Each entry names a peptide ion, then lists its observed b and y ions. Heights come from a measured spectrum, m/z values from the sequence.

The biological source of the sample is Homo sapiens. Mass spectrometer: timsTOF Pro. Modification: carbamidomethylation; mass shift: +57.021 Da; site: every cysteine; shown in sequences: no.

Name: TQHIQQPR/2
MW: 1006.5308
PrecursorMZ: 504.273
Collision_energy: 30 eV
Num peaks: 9
272.172 15 y2
367.172 61 b3
400.230 37 y3
480.257 12 b4
528.289 100 y4
608.315 30 b5
641.373 97 y5
736.374 23 b6
778.432 77 y6

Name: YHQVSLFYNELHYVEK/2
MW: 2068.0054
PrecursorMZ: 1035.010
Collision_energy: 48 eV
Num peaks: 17
276.155 51 y2
301.130 63 b2
375.224 36 y3
429.188 100 b3
528.257 39 b4
538.287 40 y4
615.289 35 b5
675.346 51 y5
728.373 73 b6
788.430 53 y6
875.441 28 b7
1031.516 42 y8
1038.504 11 b8
1194.579 36 y9
1341.647 48 y10
1541.763 35 y12
1640.832 41 y13

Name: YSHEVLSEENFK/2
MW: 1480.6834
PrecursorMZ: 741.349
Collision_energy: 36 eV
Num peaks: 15
251.103 56 b2
294.181 40 y2
388.162 95 b3
408.224 42 y3
517.204 100 b4
537.267 51 y4
616.273 31 b5
729.357 43 b6
753.341 64 y6
866.425 41 y7
945.431 25 b8
965.494 11 y8
1074.474 11 b9
1094.536 33 y9
1188.517 53 b10

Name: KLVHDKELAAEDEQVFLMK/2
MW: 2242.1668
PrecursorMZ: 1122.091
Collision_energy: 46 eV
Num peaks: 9
391.237 61 y3
478.314 77 b4
538.306 78 y4
593.341 46 b5
637.374 28 y5
721.436 45 b6
850.478 100 b7
1138.545 12 y9
1393.703 71 y12

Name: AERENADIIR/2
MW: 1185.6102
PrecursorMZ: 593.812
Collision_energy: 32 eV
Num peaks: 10
288.203 49 y2
357.188 20 b3
401.287 61 y3
486.231 19 b4
516.314 62 y4
587.351 61 y5
701.394 33 y6
786.338 100 b7
830.437 17 y7
899.422 36 b8

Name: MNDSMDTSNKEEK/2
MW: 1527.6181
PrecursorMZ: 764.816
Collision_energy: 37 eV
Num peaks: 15
276.155 24 y2
361.118 100 b3
405.198 31 y3
448.150 28 b4
533.293 6 y4
579.190 17 b5
647.336 28 y5
694.217 46 b6
734.368 57 y6
835.416 26 y7
950.443 51 y8
1081.483 9 y9
1168.515 17 y10
1253.477 13 b11
1283.542 17 y11

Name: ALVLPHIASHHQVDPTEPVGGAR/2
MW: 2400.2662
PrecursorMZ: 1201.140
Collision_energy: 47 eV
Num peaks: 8
284.197 88 b3
556.320 62 y6
631.393 70 b6
744.477 73 b7
883.463 16 y9
998.490 33 y10
1176.664 100 b11
1362.676 50 y13